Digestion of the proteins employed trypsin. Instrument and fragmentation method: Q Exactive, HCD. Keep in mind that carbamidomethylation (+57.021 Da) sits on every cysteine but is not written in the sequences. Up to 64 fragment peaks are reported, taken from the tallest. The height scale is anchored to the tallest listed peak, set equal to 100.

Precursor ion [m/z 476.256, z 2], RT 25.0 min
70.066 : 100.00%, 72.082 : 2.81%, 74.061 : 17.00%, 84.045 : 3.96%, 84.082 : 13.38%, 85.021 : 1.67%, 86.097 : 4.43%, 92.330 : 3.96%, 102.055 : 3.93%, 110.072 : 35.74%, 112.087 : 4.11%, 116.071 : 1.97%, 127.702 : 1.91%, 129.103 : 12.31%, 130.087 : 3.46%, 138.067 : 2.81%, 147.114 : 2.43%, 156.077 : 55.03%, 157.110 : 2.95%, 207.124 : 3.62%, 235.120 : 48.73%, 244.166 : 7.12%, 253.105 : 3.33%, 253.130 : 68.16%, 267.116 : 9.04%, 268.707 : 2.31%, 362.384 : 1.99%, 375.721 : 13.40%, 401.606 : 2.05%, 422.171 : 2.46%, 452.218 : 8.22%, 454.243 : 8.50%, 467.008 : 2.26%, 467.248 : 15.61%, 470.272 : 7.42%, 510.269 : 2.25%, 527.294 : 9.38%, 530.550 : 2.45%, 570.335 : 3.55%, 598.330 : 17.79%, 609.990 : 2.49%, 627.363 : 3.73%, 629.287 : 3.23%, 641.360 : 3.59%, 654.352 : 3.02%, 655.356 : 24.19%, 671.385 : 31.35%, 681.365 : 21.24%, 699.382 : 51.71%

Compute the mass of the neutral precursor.
Neutral mass = 2 × (m/z − 1.00728) = 950.497 Da.

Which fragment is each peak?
{"immonium P": 70.066, "y2+": 253.130, "y1+": 156.077, "b7+": 699.382, "y2-H2O+": 235.120, "immonium H": 110.072, "a7+": 671.385, "b7-H2O+": 681.365, "b6+": 598.330, "immonium T": 74.061, "prec-H2O++": 467.248, "b5+": 527.294, "b4+": 470.272, "immonium L/I": 86.097, "immonium R-NH3": 112.087, "immonium E-H2O": 84.045, "immonium E": 102.055, "a6+": 570.335, "y1-H2O+": 138.067, "b5-NH3+": 510.269}

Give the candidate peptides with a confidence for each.
REIAGATPH
Chance of being right: 0.99

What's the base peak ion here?
The signal at m/z 70.066 is annotated immonium P: the immonium ion of proline.

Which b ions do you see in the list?
b4, b5, b6 and b7.